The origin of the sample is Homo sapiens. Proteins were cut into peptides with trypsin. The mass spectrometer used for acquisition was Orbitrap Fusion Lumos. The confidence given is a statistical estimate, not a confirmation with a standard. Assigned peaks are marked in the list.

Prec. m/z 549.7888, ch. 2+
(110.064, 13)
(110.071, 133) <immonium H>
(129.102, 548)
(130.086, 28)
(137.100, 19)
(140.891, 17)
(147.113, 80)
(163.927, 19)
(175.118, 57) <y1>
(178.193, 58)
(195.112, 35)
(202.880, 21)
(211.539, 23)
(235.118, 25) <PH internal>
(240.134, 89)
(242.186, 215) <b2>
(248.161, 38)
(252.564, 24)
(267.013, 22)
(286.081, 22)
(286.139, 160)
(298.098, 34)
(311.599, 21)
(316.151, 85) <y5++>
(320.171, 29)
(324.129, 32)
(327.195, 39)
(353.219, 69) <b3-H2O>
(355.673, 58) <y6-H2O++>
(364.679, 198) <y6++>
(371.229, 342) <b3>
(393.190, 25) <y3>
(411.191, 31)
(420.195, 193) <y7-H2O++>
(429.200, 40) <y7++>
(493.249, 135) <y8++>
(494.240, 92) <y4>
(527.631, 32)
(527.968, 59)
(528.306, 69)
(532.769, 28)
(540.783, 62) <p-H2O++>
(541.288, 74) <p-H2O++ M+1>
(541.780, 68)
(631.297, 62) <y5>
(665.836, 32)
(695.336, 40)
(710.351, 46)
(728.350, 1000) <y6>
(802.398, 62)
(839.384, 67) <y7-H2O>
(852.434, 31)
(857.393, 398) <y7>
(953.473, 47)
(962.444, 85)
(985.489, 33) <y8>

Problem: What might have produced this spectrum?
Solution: LKEPHTMSR
Probability correct: 0.99

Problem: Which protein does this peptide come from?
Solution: Lysophospholipase D GDPD1 (GDPD1, Q8N9F7), residues 238 to 246.

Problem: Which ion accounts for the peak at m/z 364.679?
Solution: m/z: 364.679 | Ion: y6++ | Description: the last 6 residues (PHTMSR), charge 2+